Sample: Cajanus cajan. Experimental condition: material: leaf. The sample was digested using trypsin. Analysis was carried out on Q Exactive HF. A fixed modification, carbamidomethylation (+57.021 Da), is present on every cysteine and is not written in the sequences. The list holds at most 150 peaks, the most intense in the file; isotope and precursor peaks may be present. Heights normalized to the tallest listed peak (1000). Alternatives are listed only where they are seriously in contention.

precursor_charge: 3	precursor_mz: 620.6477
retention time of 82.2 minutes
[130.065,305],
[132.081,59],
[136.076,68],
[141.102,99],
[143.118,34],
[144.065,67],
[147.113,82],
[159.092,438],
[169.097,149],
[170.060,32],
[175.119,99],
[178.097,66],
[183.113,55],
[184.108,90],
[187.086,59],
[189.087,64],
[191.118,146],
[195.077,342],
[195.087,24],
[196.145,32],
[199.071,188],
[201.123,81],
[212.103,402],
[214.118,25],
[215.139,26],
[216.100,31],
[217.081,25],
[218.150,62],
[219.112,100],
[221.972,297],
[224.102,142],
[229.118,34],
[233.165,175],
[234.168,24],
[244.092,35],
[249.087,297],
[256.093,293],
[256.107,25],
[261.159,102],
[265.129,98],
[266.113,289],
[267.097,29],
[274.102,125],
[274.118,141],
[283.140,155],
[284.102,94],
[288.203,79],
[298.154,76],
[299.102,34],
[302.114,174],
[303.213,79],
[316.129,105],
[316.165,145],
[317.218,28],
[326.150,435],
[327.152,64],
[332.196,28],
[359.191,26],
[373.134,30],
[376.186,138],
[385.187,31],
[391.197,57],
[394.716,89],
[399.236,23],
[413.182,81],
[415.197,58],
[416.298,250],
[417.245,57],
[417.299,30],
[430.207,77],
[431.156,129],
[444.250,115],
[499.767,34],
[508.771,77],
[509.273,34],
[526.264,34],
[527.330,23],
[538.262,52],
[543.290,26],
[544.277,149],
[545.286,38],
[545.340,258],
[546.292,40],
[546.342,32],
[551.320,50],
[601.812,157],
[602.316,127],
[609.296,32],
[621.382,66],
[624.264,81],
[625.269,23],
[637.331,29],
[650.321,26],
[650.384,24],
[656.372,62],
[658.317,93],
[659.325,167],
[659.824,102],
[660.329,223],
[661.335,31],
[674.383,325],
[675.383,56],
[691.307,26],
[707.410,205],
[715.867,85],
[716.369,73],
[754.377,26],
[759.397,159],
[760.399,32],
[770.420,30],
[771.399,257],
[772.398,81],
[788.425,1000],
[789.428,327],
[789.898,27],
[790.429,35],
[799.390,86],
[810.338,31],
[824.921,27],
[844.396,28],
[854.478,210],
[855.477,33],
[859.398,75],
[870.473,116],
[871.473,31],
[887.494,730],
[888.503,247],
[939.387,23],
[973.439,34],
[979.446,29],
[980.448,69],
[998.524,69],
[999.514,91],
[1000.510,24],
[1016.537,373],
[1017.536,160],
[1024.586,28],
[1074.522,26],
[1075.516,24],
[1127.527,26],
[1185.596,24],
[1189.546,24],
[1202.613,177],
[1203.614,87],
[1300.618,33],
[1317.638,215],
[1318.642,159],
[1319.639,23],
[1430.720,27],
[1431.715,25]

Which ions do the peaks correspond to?
141.102: int PA-CO
147.113: y1
159.092: imm. W
169.097: int PA
184.108: a2
191.118: int AF-CO
195.077: b2-NH3
201.123: int LD-CO
212.103: b2
214.118: int VN
219.112: int AF
229.118: int LD
233.165: int FL-CO
234.168: int FL-CO isotope
244.092: int NE
261.159: int FL
265.129: b3-H2O
266.113: b3-NH3
274.118: int DW-CO
283.140: b3
302.114: int DW
303.213: y2
316.129: int WE
316.165: int PAF
332.196: int AFL
373.134: int NEE
376.186: int FLD
394.716: y6(2+)
399.236: int ELR
413.182: b4-NH3
415.197: int LDW
416.298: y3
417.299: y3 isotope
430.207: b4
431.156: int DWE
444.250: y7(2+)
499.767: y8-H2O(2+)
508.771: y8(2+)
509.273: y8(2+) isotope
526.264: b5-NH3
527.330: y4-H2O
543.290: b5
544.277: int PAFLD
545.340: y4
546.342: y4 isotope
601.812: y9(2+)
602.316: y9(2+) isotope
650.321: y10-H2O(2+)
656.372: y5-H2O
658.317: b6
659.325: y10(2+)
659.824: y10(2+) isotope
674.383: y5
675.383: y5 isotope
715.867: y11(2+)
716.369: y11(2+) isotope
770.420: y6-H2O
771.399: y6-NH3
772.398: y6-NH3 isotope
788.425: y6
789.428: y6 isotope
790.429: y6 2nd isotope
824.921: y13(2+)
844.396: b7
870.473: y7-NH3
871.473: y7-NH3 isotope
887.494: y7
888.503: y7 isotope
973.439: b8
998.524: y8-H2O
999.514: y8-NH3
1000.510: y8-NH3 isotope
1016.537: y8
1017.536: y8 isotope
1185.596: y9-NH3
1202.613: y9
1203.614: y9 isotope
1300.618: y10-NH3
1317.638: y10
1318.642: y10 isotope
1319.639: y10 2nd isotope
1430.720: y11
1431.715: y11 isotope

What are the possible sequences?
NPAFLDWEVNEELRK (prob. 99%)